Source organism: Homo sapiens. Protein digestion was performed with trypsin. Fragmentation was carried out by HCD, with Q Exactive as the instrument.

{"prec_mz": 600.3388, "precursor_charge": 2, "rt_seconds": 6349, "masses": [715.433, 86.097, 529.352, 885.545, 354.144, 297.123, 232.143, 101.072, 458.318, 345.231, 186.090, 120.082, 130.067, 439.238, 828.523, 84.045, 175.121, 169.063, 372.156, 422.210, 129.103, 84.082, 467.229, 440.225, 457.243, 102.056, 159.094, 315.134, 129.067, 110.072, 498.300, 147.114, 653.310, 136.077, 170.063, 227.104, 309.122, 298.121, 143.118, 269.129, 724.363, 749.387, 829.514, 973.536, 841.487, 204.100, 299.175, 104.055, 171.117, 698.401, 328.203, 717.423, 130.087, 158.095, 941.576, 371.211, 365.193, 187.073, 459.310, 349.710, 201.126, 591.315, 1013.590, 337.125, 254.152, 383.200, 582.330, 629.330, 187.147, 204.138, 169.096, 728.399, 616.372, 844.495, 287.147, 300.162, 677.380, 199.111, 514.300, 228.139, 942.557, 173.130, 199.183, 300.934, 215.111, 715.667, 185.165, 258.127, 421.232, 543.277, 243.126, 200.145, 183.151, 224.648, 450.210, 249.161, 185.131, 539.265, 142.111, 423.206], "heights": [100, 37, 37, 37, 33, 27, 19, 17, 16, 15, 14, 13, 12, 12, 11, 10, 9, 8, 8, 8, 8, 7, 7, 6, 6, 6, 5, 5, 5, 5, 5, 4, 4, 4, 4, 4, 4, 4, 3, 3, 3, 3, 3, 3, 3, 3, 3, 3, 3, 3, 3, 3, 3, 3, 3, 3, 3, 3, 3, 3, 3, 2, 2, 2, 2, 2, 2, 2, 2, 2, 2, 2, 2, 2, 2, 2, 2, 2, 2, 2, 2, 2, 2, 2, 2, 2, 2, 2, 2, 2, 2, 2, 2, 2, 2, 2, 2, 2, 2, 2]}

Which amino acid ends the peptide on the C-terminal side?
It is arginine (R).

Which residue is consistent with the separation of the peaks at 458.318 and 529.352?
A gap of 71.034 fits alanine (A), residue mass 71.037.

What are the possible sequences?
EGQGIWALLGR
Confidence: 99%

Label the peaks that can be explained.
{"immonium E-H2O": 84.045, "immonium L/I": 86.097, "immonium Q": 101.072, "a1+": 102.056, "y1-NH3+": 158.095, "immonium W": 159.094, "b2-H2O+": 169.063, "internal-GI": 171.117, "y1+": 175.121, "internal-AL": 185.131, "internal-GQ": 186.090, "b2+": 187.073, "y2+": 232.143, "internal-WA": 258.127, "b3-H2O+": 297.123, "internal-QGI": 299.175, "b3+": 315.134, "y3-NH3+": 328.203, "y3+": 345.231, "y6-NH3++": 349.710, "b4-H2O+": 354.144, "internal-IWA": 371.211, "b4+": 372.156, "y4+": 458.318, "b5-H2O+": 467.229, "y5+": 529.352, "b6-H2O+": 653.310, "y6-NH3+": 698.401, "y6+": 715.433, "b7-H2O+": 724.363, "y7+": 828.523, "y8+": 885.545, "y9+": 1013.590}